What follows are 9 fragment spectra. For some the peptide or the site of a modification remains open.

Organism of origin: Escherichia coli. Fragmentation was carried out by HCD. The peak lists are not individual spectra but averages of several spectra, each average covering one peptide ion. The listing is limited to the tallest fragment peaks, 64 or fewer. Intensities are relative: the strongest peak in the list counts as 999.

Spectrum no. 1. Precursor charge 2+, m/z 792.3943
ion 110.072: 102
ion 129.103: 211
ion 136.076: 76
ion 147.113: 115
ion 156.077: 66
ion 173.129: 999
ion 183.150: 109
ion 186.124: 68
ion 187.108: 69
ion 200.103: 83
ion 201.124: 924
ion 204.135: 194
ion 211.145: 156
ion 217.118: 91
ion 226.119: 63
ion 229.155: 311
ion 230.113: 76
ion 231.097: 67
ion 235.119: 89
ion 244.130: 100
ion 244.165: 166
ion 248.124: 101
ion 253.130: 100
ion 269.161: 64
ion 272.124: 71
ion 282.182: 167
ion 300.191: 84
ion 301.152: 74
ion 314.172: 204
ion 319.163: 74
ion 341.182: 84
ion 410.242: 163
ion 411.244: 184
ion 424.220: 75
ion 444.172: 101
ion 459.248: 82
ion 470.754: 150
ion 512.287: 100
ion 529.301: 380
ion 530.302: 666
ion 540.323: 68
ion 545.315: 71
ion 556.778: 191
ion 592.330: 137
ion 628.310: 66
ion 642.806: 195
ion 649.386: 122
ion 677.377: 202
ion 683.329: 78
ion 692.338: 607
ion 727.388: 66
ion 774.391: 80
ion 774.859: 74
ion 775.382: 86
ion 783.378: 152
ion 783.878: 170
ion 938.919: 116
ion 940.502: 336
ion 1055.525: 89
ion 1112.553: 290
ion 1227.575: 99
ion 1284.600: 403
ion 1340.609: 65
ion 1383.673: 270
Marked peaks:
147.113	y1 +K
204.135	y2 +G
424.220	y4 +GY
628.310	y6 +GF
727.388	y7 +V
940.502	y9 +GR
470.754	y9²⁺
1055.525	y10 +N(deam)
1112.553	y11 +G
556.778	y11²⁺
1227.575	y12 +D
1284.600	y13 +G
642.806	y13²⁺
1383.673	y14 +V
692.338	y14²⁺
201.124	b2 +TV
300.191	b3 +V
129.103	y1-H2O
186.124	y2-H2O
187.108	y2-NH3
683.329	y14-H2O²⁺
282.182	b3-H2O
173.129	a2
783.878	p-NH3²⁺
272.124	internal-VGD
136.076	imm Y
Interpretation: TVVGDGN(deam)GRVGFGYGK
Certainty: 0.99
Share of listed intensity explained: 55%
Source protein: Small ribosomal subunit protein uS5 (rpsE, P0A7W1)

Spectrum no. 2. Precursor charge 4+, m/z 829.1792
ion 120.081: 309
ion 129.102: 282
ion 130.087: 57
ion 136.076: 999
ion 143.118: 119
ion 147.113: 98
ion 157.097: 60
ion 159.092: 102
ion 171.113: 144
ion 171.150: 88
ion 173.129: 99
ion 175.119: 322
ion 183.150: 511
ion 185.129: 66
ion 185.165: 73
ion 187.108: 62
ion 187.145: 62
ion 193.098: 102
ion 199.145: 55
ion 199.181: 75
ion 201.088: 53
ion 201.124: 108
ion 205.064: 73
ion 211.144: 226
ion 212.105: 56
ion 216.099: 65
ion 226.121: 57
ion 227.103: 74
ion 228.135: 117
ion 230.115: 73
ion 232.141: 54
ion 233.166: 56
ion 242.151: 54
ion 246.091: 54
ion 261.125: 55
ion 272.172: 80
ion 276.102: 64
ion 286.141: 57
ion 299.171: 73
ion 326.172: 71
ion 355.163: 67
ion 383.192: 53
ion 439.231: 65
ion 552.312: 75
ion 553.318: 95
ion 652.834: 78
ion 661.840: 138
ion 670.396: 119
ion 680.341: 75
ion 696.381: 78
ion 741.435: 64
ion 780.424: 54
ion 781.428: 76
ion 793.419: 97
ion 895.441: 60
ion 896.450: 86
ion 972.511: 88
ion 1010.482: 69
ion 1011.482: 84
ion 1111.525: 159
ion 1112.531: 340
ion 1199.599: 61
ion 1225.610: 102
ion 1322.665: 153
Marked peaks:
175.119	y1 +R
439.231	y3 +YT
552.312	y4 +I
780.424	y6 +LD
895.441	y7 +D
1010.482	y8 +D
1111.525	y9 +T
680.341	b13²⁺
652.834	y11-NH3²⁺
201.124	a2
136.076	imm Y
1011.482	y8+i
Interpretation: VEN(deam)GAYKAQGVQLTAKLGYPITDDLDIYTR
Certainty: 0.90
Share of listed intensity explained: 28%
Source protein: Outer membrane protein A (ompA, P0A910)

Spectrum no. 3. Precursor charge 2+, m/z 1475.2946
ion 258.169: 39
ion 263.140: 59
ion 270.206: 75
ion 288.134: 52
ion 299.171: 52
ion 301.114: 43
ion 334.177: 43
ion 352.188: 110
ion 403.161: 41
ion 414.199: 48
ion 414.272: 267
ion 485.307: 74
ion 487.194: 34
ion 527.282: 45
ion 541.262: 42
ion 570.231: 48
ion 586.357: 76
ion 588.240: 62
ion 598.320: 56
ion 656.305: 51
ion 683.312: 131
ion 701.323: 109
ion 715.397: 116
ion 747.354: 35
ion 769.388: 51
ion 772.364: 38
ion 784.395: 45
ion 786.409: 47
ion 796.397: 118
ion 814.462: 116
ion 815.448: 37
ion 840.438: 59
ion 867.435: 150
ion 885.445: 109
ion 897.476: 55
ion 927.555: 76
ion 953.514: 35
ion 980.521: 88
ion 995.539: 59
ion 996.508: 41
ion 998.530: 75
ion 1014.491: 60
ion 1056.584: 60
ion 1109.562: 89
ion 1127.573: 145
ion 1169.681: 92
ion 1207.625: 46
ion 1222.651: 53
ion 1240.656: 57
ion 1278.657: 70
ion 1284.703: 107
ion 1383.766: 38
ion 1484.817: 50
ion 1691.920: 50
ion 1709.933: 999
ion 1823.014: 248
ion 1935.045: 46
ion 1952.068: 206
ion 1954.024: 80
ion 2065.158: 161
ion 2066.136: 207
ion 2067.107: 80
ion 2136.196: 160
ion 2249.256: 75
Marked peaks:
414.272	y4
485.307	y5 +A
586.357	y6 +T
715.397	y7 +E
814.462	y8 +V
927.555	y9 +I
1056.584	y10 +E
1169.681	y11 +L
1284.703	y12 +D
1383.766	y13 +V
1484.817	y14 +T
1709.933	y16 +PQ
1823.014	y17 +L
1952.068	y18 +E
2065.158	y19 +L
2249.256	y21 +LA
288.134	b2 +TW
403.161	b3 +D
588.240	b5 +GQ
701.323	b6 +L
885.445	b8 +LA
998.530	b9 +L
1127.573	b10 +E
1240.656	b11 +L
1691.920	y16-H2O
1935.045	y18-NH3
570.231	b5-H2O
683.312	b6-H2O
796.397	b7-H2O
867.435	b8-H2O
980.521	b9-H2O
1109.562	b10-H2O
1222.651	b11-H2O
299.171	internal-GQL
301.114	internal-DGQ
414.199	internal-DGQL
487.194	internal-WDGQ
541.262	internal-PQTVD
2066.136	y19+i
2067.107	y19+2i
Interpretation: TWDGQLLALELPQTVDLEIVETAPGIK
Certainty: 0.99
Share of listed intensity explained: 77%
Source protein: Elongation factor P-like protein (yeiP, P0A6N8)

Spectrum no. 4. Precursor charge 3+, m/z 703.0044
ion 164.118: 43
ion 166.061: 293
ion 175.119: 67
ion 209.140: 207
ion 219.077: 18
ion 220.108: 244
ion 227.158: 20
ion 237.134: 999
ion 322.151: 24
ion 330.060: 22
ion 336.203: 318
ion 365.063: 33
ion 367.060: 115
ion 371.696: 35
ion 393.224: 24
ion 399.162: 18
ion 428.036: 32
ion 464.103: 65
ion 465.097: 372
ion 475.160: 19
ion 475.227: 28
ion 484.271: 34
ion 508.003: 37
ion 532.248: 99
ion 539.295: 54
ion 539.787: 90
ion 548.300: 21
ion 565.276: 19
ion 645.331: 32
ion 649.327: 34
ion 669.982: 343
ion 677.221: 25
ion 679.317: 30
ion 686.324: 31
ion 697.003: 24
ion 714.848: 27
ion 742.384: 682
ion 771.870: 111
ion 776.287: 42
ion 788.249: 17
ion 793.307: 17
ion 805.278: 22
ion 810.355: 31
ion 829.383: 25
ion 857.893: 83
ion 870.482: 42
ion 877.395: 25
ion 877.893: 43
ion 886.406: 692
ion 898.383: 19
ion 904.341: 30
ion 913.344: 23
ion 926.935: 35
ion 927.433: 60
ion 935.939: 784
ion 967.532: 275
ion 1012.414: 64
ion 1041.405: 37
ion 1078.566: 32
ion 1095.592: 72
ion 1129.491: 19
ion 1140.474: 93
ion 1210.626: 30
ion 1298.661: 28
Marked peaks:
175.119	y1 +R
475.227	y5
532.248	y6 +G
645.331	y7 +L
742.384	y8 +P
371.696	y8²⁺
870.482	y9 +K
967.532	y10 +P
484.271	y10²⁺
1095.592	y11 +Q
548.300	y11²⁺
1210.626	y12 +D
649.327	y13²⁺ +S
714.848	y14²⁺ +M
771.870	y15²⁺ +N
829.383	y16²⁺ +D
857.893	y17²⁺ +G
886.406	y18²⁺ +G
935.939	y19²⁺ +V
669.982	y20³⁺ +H
237.134	b2 +VH
336.203	b3 +V
393.224	b4 +G
565.276	b6 +GD
679.317	b7 +N
810.355	b8 +M
1012.414	b10 +SD
1140.474	b11 +Q
1078.566	y11-NH3
539.295	y11-H2O²⁺
539.787	y11-NH3²⁺
877.395	y18-H2O²⁺
877.893	y18-NH3²⁺
926.935	y19-H2O²⁺
927.433	y19-NH3²⁺
209.140	a2
697.003	p-H2O³⁺
219.077	internal-MS
Interpretation: VHVGGDNMSDQPKPLGGGGER
Certainty: 0.99
Share of listed intensity explained: 78%
Source protein: Superoxide dismutase [Cu-Zn] (sodC, P0AGD1)

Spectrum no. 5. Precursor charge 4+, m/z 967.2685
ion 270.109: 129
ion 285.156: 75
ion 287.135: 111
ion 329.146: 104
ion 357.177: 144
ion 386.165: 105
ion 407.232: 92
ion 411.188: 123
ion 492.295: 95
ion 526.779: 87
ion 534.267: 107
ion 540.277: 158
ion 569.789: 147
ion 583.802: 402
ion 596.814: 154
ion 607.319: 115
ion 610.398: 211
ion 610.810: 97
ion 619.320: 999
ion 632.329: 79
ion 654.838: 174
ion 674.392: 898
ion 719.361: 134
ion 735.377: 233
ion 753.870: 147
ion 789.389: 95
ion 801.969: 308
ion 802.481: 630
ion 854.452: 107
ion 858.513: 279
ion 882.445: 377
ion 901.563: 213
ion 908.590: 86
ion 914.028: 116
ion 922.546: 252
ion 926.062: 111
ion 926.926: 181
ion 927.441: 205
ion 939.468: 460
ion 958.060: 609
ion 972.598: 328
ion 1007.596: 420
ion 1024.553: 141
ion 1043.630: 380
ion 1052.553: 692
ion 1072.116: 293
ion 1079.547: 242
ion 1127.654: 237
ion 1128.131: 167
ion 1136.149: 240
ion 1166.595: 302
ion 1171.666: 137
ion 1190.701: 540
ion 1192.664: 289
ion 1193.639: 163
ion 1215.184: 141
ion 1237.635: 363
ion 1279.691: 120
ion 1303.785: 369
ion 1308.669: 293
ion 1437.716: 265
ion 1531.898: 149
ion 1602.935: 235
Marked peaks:
407.232	y3 +M(ox)IK
674.392	y6 +PGI
802.481	y7 +K
901.563	y8 +V
972.598	y9 +A
1043.630	y10 +A
1190.701	y11 +F
1303.785	y12 +I
1531.898	y14 +DI
1602.935	y15 +A
801.969	y15²⁺
858.513	y16²⁺ +I
922.546	y17²⁺ +Q
958.060	y18²⁺ +A
1007.596	y19²⁺ +V
1072.116	y20²⁺ +E
1136.149	y21²⁺ +Q
1171.666	y22²⁺ +A
1215.184	y23²⁺ +S
1279.691	y24²⁺ +E
492.295	b5
607.319	b6 +D
735.377	b7 +Q
882.445	b8 +F
939.468	b9 +G
1052.553	b10 +I
526.779	b10²⁺
1166.595	b11 +N
583.802	b11²⁺
1237.635	b12 +A
619.320	b12²⁺
1308.669	b13 +A
654.838	b13²⁺
1437.716	b14 +E
719.361	b14²⁺
610.398	y6-CH4SO
908.590	y9-CH4SO
914.028	y17-NH3²⁺
926.062	y18-CH4SO²⁺
610.810	b12-NH3²⁺
753.870	b15-H2O²⁺
789.389	b16-H2O²⁺
854.452	a8
1024.553	a10
285.156	internal-GIN
287.135	internal-SAQ
329.146	internal-AQE
357.177	internal-QEV
386.165	internal-NAAE
Interpretation: VAALHDQFGINAAESAQEVAQIADIIFAAVKPGIM(ox)IK
Certainty: 0.99
Share of listed intensity explained: 85%
Source protein: Pyrroline-5-carboxylate reductase (proC, P0A9L8)

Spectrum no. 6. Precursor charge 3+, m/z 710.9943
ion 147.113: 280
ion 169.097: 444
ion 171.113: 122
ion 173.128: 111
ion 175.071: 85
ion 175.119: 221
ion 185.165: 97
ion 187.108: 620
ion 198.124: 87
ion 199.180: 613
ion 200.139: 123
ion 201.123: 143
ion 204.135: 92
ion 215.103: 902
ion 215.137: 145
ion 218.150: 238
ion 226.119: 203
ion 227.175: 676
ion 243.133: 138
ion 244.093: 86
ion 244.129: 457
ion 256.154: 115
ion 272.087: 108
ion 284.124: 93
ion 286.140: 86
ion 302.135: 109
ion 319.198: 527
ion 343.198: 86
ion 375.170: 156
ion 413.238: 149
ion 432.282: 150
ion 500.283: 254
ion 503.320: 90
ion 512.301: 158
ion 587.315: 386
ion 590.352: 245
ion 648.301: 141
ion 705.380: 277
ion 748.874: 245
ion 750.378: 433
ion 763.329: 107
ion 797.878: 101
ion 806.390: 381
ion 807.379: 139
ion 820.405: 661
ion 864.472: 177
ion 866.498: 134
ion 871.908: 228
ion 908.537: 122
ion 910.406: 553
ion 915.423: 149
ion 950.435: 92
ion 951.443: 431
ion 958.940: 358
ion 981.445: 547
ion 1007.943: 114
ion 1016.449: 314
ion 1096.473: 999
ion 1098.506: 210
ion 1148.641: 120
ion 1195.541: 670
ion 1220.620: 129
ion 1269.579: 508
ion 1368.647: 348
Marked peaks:
147.113	y1 +K
218.150	y2 +A
319.198	y3 +T
432.282	y4 +I
503.320	y5 +A
590.352	y6 +S
705.380	y7 +D
820.405	y8 +D
951.443	y9 +M
1098.506	y10 +F
1269.579	y12 +GN
1368.647	y13 +V
748.874	y14²⁺ +K
806.390	y15²⁺ +N(deam)
871.908	y16²⁺ +M
915.423	y17²⁺ +S
958.940	y18²⁺ +S
1016.449	y19²⁺ +D
215.103	b2 +VD
302.135	b3 +S
763.329	b7
200.139	y2-H2O
201.123	y2-NH3
1195.541	y11-NH3
797.878	y15-NH3²⁺
950.435	y18-NH3²⁺
1007.943	y19-NH3²⁺
284.124	b3-H2O
187.108	a2
175.071	internal-SS
215.137	internal-IT
244.129	internal-N(deam)K
343.198	internal-N(deam)KV
375.170	internal-MN(deam)K
Interpretation: VDSSMN(deam)KVGNFMDDSAITAK
Certainty: 0.99
Share of listed intensity explained: 56%
Source protein: Osmotically-inducible protein Y (osmY, P0AFH8)

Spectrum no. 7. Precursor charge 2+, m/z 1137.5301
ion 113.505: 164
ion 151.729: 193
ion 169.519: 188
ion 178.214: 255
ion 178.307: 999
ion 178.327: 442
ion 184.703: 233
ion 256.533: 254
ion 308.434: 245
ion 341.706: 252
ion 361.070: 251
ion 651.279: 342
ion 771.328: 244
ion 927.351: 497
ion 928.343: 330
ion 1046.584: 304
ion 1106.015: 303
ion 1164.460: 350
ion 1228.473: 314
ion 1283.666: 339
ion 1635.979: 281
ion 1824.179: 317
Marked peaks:
1046.584	y9
651.279	b6
927.351	b8 +M(ox)E
1228.473	b11 +PGM(ox)
1164.460	b11-CH4SO
928.343	b8+i
Interpretation: VDGNHQM(ox)EPGM(ox)PESFNVLLK
Certainty: 0.60
Other candidates: something else [0.40]

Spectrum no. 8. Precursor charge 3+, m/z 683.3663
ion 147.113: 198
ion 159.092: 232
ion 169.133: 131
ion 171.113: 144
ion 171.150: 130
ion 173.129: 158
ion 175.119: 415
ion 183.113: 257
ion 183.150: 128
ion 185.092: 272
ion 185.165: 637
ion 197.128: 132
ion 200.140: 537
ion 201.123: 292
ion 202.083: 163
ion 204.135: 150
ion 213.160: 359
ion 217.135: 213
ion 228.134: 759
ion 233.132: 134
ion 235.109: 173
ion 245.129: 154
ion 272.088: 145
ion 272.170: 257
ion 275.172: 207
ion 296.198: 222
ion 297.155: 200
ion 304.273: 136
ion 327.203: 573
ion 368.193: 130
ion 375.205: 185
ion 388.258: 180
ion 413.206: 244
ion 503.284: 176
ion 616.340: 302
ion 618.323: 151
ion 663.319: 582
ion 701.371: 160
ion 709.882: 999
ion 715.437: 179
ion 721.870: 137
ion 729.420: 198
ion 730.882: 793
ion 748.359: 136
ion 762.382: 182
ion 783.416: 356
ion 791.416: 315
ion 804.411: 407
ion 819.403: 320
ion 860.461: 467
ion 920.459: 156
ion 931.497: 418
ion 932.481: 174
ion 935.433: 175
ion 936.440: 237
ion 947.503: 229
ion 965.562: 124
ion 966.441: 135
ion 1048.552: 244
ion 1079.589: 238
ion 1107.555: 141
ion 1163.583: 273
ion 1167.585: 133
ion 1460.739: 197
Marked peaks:
147.113	y1 +K
791.416	y7
947.503	y9 +GV
1048.552	y10 +T
1163.583	y11 +D
1460.739	y14 +PSI
730.882	y14²⁺
804.411	y15²⁺ +F
213.160	b2 +VL
272.170	y5-NH3²⁺
721.870	y14-H2O²⁺
185.165	a2
413.206	internal-PSID
Interpretation: VLN(deam)IFPSIDTGVC(cam)AASVRK
Certainty: 0.90
Share of listed intensity explained: 25%
Source protein: Thiol peroxidase (tpx, P0A862)

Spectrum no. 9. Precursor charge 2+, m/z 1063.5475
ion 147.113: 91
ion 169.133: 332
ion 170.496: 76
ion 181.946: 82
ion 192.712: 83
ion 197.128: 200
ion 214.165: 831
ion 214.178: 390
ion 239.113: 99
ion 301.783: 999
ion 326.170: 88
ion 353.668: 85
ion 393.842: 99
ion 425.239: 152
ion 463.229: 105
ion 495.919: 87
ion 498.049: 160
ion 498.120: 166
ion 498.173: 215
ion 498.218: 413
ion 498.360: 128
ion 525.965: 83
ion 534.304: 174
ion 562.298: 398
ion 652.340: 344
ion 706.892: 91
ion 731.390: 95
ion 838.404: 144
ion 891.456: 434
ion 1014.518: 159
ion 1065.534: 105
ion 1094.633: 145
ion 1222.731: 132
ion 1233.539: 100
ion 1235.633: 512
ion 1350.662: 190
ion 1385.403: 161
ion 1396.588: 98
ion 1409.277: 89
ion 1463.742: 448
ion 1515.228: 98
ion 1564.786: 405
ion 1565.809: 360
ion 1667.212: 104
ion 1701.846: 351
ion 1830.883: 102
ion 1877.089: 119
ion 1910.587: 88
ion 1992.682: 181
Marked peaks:
147.113	y1 +K
652.340	y5
838.404	y7 +AD
1065.534	y9 +NI
1235.633	y11 +AV
1350.662	y12 +D
1463.742	y13 +L
1564.786	y14 +T
1701.846	y15 +H
1830.883	y16 +E
197.128	b2 +VP
425.239	b4 +VE
562.298	b5 +H
891.456	b8 +TLD
169.133	a2
534.304	a5
326.170	internal-PVE
463.229	internal-PVEH
1565.809	y14+i
Interpretation: VPVEHTLDAVNIADRYDAK
Certainty: 0.98
Share of listed intensity explained: 47%
Source protein: Protease 3 (ptrA, P05458)